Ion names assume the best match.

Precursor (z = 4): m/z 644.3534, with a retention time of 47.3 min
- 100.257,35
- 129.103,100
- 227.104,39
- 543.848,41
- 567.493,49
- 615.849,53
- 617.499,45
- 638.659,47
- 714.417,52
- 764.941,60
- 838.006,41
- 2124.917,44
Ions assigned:
y11^2	615.85
y14^2	764.94
b6	714.42
y1-H2O	129.10
Assignment: KFLVPEMNSGQLVGEVERIFGPK
Confidence: 60%

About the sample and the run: Species sampled: Acididesulfobacillus acetoxydans. Digestion was done with trypsin. Run on Orbitrap Exploris 480, fragmented with HCD.